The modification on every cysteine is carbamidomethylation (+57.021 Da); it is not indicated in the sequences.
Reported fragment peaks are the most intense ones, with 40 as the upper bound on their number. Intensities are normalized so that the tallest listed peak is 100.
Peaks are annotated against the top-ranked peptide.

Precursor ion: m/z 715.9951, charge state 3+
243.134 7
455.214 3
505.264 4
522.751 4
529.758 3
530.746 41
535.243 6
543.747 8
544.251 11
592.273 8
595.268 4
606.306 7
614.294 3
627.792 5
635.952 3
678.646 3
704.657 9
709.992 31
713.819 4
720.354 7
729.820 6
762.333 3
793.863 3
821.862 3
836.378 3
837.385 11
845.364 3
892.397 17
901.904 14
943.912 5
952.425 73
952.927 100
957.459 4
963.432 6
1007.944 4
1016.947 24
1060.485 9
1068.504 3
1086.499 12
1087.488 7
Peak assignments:
m/z 243.13: b2
m/z 455.21: b4-H2O
m/z 505.26: y5
m/z 530.75: y11^2
m/z 535.24: b10-NH3^2
m/z 543.75: b10^2
m/z 592.27: b11^2
m/z 595.27: y12^2
m/z 606.31: y6
m/z 627.79: b12^2
m/z 709.99: p-H2O^3
m/z 713.82: b14^2
m/z 720.35: y7
m/z 729.82: y15^2
m/z 762.33: b15-NH3^2
m/z 793.86: y16^2
m/z 837.39: y17^2
m/z 892.40: y9
m/z 901.90: y18^2
m/z 943.91: y19-NH3^2
m/z 952.43: y19^2
m/z 952.93: y19^2 M+1
m/z 957.46: b9
m/z 963.43: y10
m/z 1007.94: y20-H2O^2
m/z 1016.95: y20^2
m/z 1060.49: y11
m/z 1086.50: b10
Ranking:
1. IETESKGPDEPAGDNTTAEGK: firm, 99%
Matched intensity: 88%; Backbone bonds with an ion: 13 of 20; Precursor neutral mass: 2144.963 Da

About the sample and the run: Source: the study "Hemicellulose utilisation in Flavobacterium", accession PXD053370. Sample origin: Flavobacterium sp. F52. Sample details: strain: DSM2064 (UW101); material: whole cells; medium: minimal A medium with glucose. Digestion of the proteins employed trypsin. Spectrometer: Orbitrap Fusion.